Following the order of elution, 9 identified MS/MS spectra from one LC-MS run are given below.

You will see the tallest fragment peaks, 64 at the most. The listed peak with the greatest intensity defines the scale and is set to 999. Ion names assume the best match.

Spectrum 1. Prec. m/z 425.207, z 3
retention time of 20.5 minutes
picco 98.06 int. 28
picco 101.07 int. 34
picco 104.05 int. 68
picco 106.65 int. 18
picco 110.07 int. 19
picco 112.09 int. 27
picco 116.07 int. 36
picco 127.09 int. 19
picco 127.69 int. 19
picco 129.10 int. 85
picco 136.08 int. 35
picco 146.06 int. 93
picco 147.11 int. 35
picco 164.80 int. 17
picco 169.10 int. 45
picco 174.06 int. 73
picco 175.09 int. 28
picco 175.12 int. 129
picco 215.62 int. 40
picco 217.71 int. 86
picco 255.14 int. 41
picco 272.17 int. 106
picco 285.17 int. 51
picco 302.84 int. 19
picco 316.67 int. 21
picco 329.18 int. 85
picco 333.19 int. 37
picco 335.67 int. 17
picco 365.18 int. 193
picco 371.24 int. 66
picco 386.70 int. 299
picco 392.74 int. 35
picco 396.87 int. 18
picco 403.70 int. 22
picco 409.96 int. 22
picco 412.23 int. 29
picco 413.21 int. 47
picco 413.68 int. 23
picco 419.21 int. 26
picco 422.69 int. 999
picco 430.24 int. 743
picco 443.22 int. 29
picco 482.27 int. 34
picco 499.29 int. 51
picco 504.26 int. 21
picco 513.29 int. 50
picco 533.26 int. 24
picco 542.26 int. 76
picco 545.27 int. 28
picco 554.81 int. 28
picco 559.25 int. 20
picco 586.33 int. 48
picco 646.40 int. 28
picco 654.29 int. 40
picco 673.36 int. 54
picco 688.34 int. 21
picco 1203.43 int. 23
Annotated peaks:
* 175.12 = y_1
* 333.19 = y_3
* 430.24 = y_4
* 215.62 = y_4²⁺
* 545.27 = y_5
* 174.06 = b_1
* 365.18 = b_5²⁺
* 422.69 = b_6²⁺
* 412.23 = y_4-H2O
* 413.21 = y_4-NH3
* 542.26 = y_9-NH3²⁺
* 413.68 = b_6-H2O²⁺
* 146.06 = a_1
* 419.21 = p-H2O³⁺
* 169.10 = int. PA
* 285.17 = int. QR
* 101.07 = Imm-Q
* 104.05 = Imm-M
* 112.09 = Imm-R-NH3
Best candidate: [+42.0106]-MQRRDDPASR
Confidence: near certain
Also possible: none close
Matched intensity: 63%; Species: Mus musculus

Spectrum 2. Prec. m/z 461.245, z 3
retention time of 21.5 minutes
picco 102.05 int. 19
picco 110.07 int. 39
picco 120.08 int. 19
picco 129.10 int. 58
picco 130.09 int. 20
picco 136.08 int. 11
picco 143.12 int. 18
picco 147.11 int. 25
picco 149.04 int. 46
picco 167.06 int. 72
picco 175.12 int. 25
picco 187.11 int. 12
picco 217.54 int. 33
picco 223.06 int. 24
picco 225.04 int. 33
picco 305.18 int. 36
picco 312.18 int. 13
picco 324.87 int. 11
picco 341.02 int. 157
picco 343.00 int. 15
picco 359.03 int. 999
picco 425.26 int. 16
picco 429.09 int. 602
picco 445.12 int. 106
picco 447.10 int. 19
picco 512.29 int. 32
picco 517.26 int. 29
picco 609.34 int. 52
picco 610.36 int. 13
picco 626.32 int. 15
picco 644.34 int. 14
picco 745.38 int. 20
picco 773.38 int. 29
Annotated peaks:
* 175.12 = y_1
* 312.18 = y_2
* 425.26 = y_3
* 512.29 = y_4
* 609.34 = y_5
* 305.18 = y_5²⁺
* 644.34 = b_6
* 773.38 = b_7
* 626.32 = b_6-H2O
* 745.38 = a_7
* 102.05 = Imm-E
* 110.07 = Imm-H
Best candidate: IERSASEPSLHR
Confidence: very likely
Also possible: none close
Matched intensity: 12%; Species: Mus musculus

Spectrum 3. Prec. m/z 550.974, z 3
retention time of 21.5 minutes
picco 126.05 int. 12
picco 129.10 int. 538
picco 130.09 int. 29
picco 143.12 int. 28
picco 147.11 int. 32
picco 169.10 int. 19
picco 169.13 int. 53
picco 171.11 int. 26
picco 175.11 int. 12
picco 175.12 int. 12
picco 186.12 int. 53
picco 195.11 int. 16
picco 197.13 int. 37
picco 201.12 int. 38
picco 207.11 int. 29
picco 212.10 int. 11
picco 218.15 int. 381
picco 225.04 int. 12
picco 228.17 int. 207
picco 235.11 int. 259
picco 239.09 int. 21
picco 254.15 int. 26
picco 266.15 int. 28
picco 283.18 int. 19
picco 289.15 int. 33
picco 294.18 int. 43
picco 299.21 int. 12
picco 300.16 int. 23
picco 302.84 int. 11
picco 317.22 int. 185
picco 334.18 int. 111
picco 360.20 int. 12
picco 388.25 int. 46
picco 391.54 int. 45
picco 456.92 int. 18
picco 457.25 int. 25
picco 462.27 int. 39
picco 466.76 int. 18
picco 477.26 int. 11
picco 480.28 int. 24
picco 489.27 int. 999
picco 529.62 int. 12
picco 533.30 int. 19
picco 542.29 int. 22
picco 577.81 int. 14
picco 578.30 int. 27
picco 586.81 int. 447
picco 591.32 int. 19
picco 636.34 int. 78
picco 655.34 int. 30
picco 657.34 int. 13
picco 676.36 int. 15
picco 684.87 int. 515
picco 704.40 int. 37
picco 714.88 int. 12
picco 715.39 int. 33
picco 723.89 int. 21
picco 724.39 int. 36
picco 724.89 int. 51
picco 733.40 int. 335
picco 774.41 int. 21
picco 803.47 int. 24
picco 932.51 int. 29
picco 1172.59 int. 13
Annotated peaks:
* 175.12 = y_1
* 360.20 = y_3
* 586.81 = y_11²⁺
* 636.34 = y_12²⁺
* 684.87 = y_13²⁺
* 456.92 = y_13³⁺
* 733.40 = y_14²⁺
* 489.27 = y_14³⁺
* 186.12 = b_2
* 283.18 = b_3
* 657.34 = y_6-NH3
* 577.81 = y_11-H2O²⁺
* 578.30 = y_11-NH3²⁺
* 676.36 = y_13-NH3²⁺
* 724.39 = y_14-H2O²⁺
* 724.89 = y_14-NH3²⁺
* 169.10 = b_2-NH3
* 266.15 = b_3-NH3
* 462.27 = b_5-NH3
* 169.13 = int. PV-CO
* 195.11 = int. PP
* 197.13 = int. PV
* 201.12 = int. TV
* 212.10 = int. PN
* 294.18 = int. PPV
* 457.25 = y_13³⁺ M+1
Best candidate: GKPPVPNSTVSARGQR
Confidence: very likely
Also possible: none close
Matched intensity: 55%; Species: Mus musculus

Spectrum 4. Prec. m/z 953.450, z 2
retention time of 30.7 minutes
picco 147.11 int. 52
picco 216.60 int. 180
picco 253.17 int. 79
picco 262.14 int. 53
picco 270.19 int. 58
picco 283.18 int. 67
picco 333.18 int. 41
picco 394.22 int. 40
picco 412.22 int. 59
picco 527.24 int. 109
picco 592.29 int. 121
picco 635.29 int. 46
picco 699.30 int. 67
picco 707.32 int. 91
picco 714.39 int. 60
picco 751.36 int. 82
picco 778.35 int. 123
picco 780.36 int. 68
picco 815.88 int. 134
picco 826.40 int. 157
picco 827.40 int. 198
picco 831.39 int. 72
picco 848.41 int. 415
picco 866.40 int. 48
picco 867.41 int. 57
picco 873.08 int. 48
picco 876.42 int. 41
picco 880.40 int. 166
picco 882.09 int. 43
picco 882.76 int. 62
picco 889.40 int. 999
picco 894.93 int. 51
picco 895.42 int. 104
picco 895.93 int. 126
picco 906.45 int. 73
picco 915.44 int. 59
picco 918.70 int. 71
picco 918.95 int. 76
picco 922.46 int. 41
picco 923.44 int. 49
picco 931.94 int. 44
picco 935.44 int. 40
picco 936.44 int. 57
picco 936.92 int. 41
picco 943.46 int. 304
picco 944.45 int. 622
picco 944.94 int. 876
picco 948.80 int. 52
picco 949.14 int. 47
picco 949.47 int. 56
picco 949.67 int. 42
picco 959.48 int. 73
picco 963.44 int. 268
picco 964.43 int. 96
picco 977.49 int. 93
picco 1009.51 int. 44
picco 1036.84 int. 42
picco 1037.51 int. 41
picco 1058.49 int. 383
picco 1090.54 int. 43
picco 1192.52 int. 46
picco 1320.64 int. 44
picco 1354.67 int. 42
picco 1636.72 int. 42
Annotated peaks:
* 147.11 = y_1
* 635.29 = y_5
* 848.41 = y_7
* 963.44 = y_8
* 1192.52 = y_10
* 1636.72 = y_14
* 270.19 = b_2
* 714.39 = b_6
* 943.46 = b_8
* 1058.49 = b_9
* 751.36 = b_13²⁺
* 815.88 = b_14²⁺
* 880.40 = b_15²⁺
* 831.39 = y_7-NH3
* 253.17 = b_2-NH3
* 1354.67 = b_12-H2O
* 944.45 = p-H2O²⁺
* 944.94 = p-NH3²⁺
Best candidate: LRIAMENDDGRTEEEK
Confidence: near certain
Also possible: none close
Matched intensity: 47%; Species: Mus musculus

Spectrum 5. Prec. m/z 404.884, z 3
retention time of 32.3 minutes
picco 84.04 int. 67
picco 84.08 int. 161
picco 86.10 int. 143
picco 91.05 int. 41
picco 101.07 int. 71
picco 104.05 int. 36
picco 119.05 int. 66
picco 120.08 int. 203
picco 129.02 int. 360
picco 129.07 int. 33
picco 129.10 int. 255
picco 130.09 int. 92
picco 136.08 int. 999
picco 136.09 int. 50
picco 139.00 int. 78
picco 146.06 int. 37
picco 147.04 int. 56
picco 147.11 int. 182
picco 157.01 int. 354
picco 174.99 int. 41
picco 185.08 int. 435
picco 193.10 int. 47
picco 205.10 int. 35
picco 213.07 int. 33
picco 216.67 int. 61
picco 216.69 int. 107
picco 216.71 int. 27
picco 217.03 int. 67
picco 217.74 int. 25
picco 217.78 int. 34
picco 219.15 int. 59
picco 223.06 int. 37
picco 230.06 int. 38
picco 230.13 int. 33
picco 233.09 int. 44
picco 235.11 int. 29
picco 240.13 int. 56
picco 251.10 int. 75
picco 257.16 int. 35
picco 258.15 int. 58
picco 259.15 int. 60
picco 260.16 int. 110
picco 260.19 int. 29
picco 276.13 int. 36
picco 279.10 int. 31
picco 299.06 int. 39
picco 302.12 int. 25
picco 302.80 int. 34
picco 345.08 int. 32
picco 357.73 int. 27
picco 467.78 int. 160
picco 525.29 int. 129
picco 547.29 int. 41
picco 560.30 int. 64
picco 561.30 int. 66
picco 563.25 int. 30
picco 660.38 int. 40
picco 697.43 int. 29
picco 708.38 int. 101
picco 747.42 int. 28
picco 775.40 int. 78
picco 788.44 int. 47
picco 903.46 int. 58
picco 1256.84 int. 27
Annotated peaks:
* 147.11 = y_1
* 357.73 = y_6²⁺
* 467.78 = y_8²⁺
* 525.29 = y_9²⁺
* 279.10 = b_2
* 129.10 = y_1-H2O
* 130.09 = y_1-NH3
* 257.16 = y_2-H2O
* 258.15 = y_2-NH3
* 697.43 = y_6-NH3
* 251.10 = a_2
* 84.04 = Imm-Q-NH3
* 84.08 = Imm-K-NH3
* 86.10 = Imm-L/I
* 101.07 = Imm-Q
* 136.08 = Imm-Y
Best candidate: YDGYARVIQK
Confidence: very likely
Also possible: none close
Matched intensity: 42%; Species: Mus musculus

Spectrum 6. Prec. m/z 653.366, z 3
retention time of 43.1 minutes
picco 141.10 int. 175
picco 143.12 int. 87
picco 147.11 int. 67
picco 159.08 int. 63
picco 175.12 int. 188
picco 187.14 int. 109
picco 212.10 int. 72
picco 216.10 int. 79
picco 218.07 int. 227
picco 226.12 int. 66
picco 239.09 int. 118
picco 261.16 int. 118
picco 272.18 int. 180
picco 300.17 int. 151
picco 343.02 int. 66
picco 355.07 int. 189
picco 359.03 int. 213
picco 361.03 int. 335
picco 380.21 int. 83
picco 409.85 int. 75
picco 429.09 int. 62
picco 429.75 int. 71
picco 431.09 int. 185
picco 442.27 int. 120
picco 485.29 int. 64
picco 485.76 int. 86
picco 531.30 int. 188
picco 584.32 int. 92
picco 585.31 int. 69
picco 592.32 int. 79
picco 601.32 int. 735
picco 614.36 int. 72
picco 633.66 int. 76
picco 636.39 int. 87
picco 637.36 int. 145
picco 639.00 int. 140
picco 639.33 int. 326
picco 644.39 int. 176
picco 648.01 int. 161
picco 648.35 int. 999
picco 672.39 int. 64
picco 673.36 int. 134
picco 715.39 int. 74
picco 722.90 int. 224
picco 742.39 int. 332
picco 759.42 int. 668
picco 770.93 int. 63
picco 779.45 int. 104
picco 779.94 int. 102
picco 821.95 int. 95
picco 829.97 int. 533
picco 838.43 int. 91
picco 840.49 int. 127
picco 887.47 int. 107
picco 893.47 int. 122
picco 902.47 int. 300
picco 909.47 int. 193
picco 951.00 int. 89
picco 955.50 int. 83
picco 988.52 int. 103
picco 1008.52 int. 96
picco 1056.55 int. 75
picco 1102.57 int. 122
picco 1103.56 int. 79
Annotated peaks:
* 147.11 = y_1
* 261.16 = y_2
* 722.90 = y_13²⁺
* 779.45 = y_14²⁺
* 829.97 = y_15²⁺
* 300.17 = b_2
* 770.93 = y_14-NH3²⁺
* 272.18 = a_2
Best candidate: LWTLVSEQTRVNAAKNK
Confidence: very likely
Also possible: none close
Matched intensity: 14%; Species: Mus musculus

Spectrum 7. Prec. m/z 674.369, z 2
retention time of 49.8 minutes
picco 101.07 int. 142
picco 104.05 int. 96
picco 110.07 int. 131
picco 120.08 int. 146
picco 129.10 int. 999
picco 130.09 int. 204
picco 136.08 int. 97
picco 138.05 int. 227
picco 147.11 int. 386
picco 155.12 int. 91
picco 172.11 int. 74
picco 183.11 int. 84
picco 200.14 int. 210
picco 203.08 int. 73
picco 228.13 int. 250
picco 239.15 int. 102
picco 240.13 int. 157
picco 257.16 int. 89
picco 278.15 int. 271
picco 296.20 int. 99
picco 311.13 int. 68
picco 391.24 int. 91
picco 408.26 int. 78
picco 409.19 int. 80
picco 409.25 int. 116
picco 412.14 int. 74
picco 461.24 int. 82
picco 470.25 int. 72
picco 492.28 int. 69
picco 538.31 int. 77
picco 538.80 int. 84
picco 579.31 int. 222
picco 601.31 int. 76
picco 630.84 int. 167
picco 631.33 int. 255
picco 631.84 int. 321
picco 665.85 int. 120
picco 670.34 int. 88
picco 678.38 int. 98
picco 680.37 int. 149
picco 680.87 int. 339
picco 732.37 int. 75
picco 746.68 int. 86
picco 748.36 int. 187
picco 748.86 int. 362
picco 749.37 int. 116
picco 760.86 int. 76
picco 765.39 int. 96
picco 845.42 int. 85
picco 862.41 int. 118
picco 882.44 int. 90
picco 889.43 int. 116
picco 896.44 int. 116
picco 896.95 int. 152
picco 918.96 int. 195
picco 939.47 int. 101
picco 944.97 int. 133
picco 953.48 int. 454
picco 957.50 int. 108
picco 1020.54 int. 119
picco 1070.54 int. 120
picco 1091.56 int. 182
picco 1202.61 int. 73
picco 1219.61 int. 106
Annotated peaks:
* 147.11 = y_1
* 278.15 = y_2
* 391.24 = y_3
* 492.28 = y_4
* 579.31 = y_5
* 678.38 = y_6
* 1020.54 = y_9
* 1091.56 = y_10
* 1219.61 = y_11
* 257.16 = b_2
* 670.34 = b_6
* 957.50 = b_9
* 601.31 = b_11²⁺
* 129.10 = y_1-H2O
* 130.09 = y_1-NH3
* 1202.61 = y_11-NH3
* 239.15 = b_2-H2O
* 240.13 = b_2-NH3
* 939.47 = b_9-H2O
* 470.25 = b_9-H2O²⁺
* 665.85 = p-NH3²⁺
* 101.07 = Imm-Q
* 104.05 = Imm-M
Best candidate: KQANDLVSTLMK
Confidence: near certain
Also possible: none close
Matched intensity: 40%; Species: Mus musculus

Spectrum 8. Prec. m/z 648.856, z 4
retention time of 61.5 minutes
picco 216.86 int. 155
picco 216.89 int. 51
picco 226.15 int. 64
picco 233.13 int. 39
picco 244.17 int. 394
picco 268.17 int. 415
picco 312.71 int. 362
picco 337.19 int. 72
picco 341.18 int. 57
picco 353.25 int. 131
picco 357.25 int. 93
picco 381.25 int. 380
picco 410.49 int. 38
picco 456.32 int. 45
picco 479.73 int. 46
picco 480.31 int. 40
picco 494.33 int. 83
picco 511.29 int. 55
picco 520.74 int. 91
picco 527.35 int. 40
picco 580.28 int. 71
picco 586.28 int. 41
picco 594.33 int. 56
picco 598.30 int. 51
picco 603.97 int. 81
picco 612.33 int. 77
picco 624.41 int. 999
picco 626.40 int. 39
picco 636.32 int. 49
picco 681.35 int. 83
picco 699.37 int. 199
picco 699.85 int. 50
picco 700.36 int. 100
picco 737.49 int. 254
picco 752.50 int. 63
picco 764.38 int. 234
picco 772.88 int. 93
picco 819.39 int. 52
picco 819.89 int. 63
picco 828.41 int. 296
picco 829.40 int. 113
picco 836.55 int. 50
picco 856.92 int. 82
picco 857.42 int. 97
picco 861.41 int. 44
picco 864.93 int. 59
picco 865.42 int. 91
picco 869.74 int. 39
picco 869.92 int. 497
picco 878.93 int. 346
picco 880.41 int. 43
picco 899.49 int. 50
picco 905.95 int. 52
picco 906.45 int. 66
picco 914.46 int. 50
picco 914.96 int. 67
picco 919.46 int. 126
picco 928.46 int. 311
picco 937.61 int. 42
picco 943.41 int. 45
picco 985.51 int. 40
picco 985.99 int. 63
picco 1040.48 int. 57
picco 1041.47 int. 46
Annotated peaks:
* 244.17 = y_2
* 357.25 = y_3
* 456.32 = y_4
* 527.35 = y_5
* 624.41 = y_6
* 312.71 = y_6²⁺
* 737.49 = y_7
* 836.55 = y_8
* 937.61 = y_9
* 511.29 = b_5
* 612.33 = b_6
* 699.37 = b_7
* 699.85 = b_13²⁺
* 764.38 = b_14²⁺
* 828.41 = b_15²⁺
* 878.93 = b_16²⁺
* 586.28 = b_16³⁺
* 928.46 = b_17²⁺
* 226.15 = y_2-H2O
* 594.33 = b_6-H2O
* 681.35 = b_7-H2O
* 341.18 = b_7-H2O²⁺
* 819.39 = b_15-H2O²⁺
* 819.89 = b_15-NH3²⁺
* 869.92 = b_16-H2O²⁺
* 919.46 = b_17-H2O²⁺
* 268.17 = int. PAV
* 381.25 = int. VIPA
Best candidate: KEGPVTSPPFRDSEQTVIPAVIPK
Confidence: near certain
Also possible: none close
Matched intensity: 70%; Species: Mus musculus

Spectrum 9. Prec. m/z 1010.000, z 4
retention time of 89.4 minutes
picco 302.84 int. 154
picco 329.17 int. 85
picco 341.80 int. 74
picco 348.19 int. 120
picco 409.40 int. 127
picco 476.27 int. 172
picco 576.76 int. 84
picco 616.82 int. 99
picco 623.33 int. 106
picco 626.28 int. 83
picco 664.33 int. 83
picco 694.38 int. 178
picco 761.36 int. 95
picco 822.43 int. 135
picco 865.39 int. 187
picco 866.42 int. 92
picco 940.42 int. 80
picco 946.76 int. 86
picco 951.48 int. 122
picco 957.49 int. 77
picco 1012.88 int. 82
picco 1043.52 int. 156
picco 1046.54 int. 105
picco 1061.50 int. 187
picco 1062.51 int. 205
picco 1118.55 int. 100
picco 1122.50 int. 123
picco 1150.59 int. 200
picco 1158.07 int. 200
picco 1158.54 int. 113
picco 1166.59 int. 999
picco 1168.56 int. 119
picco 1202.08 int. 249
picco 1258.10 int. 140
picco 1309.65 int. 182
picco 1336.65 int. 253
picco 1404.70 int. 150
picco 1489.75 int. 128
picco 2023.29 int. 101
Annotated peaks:
* 476.27 = y_4
* 623.33 = y_5
* 694.38 = y_6
* 822.43 = y_7
* 1150.59 = y_10
* 1166.59 = y_22²⁺
* 1202.08 = y_23²⁺
* 1309.65 = y_25²⁺
* 348.19 = b_3
* 865.39 = b_8
* 1061.50 = b_10
* 1046.54 = y_9-NH3
* 1158.07 = y_22-NH3²⁺
* 1043.52 = b_10-H2O
* 1062.51 = b_10 M+1
Best candidate: VFTSDISDPVVASTSQAPGMNLSHSASSLSLQQAFSELK
Confidence: very likely
Also possible: none close
Matched intensity: 56%; Species: Mus musculus

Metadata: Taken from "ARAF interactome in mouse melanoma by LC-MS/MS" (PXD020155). Organism(s): Mus musculus. enzyme=trypsin. Instrument: Q Exactive HF-X, HCD.